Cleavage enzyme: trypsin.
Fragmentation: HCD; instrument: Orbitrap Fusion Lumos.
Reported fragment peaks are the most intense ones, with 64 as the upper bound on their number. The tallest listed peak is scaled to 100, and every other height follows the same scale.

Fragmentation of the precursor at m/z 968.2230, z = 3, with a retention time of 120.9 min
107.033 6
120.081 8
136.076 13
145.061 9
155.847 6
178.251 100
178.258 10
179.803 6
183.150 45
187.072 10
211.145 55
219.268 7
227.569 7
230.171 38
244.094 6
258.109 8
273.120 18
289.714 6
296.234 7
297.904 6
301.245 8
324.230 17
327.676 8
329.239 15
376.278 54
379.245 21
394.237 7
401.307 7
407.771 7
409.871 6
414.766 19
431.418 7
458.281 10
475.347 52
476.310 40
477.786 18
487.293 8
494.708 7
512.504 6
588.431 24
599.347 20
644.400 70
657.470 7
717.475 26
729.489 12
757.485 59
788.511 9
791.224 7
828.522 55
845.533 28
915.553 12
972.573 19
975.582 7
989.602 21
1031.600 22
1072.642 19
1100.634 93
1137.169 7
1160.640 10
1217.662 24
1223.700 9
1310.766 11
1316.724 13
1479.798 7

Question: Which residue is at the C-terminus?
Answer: Lysine, i.e. K.

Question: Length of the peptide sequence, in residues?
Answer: Its length is 24 residues.

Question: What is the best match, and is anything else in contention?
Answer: [+229.1629]-VFPALASGQPLIYVGEGEGAEIVK[+229.1629], very strong

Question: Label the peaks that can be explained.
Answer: imm F 120.08 | imm Y 136.08 | int(SG) 145.06 | int(PL-CO) 183.15 | int(GE) 187.07 | int(PL) 211.15 | tag ion 230.17 | int(GEG) 244.09 | int(EGA) 258.11 | int(SGQ) 273.12 | a1 301.25 | int(PLI) 324.23 | b1 329.24 | y1 376.28 | y2 475.35 | b2 476.31 | int(PLIY) 487.29 | y3 588.43 | b4 644.40 | y4 717.48 | a5 729.49 | b5 757.49 | y5 788.51 | b6 828.52 | y6 845.53 | b7 915.55 | b8 972.57 | y8 1031.60 | a9 1072.64 | b9 1100.63 | y9 1160.64 | y10 1217.66 | b11 1310.77 | y11 1316.72 | y12 1479.80

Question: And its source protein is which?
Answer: Glycosyl transferase group 1 (Dhaf_4499, B8FWK2), residues 320 to 343.

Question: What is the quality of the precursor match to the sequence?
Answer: The calculated m/z equals 968.2159; accordingly, the error equals +7.4 ppm.